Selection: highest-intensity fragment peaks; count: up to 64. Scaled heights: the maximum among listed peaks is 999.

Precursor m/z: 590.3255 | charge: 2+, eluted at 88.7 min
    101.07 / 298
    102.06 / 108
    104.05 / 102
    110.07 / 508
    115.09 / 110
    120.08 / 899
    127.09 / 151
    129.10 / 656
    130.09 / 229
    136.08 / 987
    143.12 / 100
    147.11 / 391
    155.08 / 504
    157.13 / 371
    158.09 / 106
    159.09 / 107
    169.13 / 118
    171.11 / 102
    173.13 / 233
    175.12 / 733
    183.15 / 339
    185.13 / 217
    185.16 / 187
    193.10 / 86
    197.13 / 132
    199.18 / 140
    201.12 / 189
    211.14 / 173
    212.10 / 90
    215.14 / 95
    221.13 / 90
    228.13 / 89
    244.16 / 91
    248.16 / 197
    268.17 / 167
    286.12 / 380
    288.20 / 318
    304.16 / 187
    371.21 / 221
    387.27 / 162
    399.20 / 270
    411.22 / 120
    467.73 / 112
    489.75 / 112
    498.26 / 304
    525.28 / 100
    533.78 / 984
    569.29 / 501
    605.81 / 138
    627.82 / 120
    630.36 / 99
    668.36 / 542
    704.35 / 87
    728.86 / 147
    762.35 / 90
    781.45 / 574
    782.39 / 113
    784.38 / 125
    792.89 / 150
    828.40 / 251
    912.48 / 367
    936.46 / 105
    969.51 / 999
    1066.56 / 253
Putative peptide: LPGMLVASYTK - 0.99
Modifications: none
Chemical formula: C54H90N12O15S
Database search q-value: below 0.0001
Neutral mass: 1178.636 Da
Order not shown by the fragments: none
Peak identities: 104.05 immonium M, 127.09 internal PG-28, 129.10 y1-18, 130.09 y1-17, 136.08 immonium Y, 143.12 internal VA-28, 147.11 y1, 155.08 internal PG, 171.11 internal VA, 183.15 a2, 211.14 b2, 248.16 y2, 268.17 b3, 286.12 internal PGM, 371.21 a4, 399.20 b4, 411.22 y3, 498.26 y4, 533.78 y10^2, 569.29 y5, 668.36 y6, 781.45 y7, 912.48 y8, 969.51 y9, 1066.56 y10

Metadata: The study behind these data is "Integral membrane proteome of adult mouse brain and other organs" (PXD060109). Sampled organism(s): Mus musculus. Sample details: genotype: wild type; material: lung; extract: integral membrane fraction (carbonate-extracted); time: adult. The protease used was trypsin.